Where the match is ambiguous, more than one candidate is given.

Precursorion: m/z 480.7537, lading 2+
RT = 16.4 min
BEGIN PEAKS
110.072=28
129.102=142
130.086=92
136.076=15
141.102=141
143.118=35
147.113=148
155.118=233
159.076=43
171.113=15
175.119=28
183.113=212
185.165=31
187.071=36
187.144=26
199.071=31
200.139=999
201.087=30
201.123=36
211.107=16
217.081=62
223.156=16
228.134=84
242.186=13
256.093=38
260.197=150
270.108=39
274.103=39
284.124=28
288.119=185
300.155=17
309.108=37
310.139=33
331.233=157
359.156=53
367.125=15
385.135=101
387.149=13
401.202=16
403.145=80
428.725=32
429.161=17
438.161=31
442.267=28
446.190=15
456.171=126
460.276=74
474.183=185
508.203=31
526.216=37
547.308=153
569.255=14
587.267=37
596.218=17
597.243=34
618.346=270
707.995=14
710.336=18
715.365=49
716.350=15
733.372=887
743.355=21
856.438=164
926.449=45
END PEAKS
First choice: NIDASEALK - 99%
PTMs: none
Formula: C40H69N11O16
Calculated monoisotopic mass: 959.4924 Da
Matched intensity: 68%
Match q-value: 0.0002
Precursor neutral mass: 959.493 Da
Marked peaks: a2 = 200.139 | y7 = 733.372 | y6 = 618.346 | int ASE = 288.119 | y3 = 331.233 | y5 = 547.308 | y2 = 260.197 | y1 = 147.113 | y1-H2O = 129.102 | y1-NH3 = 130.086 | b2 = 228.134 | int DASE = 403.145 | y4 = 460.276 | int SE = 217.081 | int ASEA = 359.156 | y7-H2O = 715.365 | int AS = 159.076 | int DAS = 274.103 | int ASE-H2O = 270.108 | int DAS-H2O = 256.093 | int DA = 187.071 | int SE-H2O = 199.071 | int EA = 201.087 | y4-H2O = 442.267 | int IDA = 300.155 | int SEAL = 401.202 | b2-NH3 = 211.107 | y7-NH3 = 716.350 | y2-H2O = 242.186

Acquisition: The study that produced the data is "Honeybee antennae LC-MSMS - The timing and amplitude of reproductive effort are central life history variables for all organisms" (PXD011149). This one is from Apis mellifera. Protease used: trypsin. Instrument used: Q Exactive.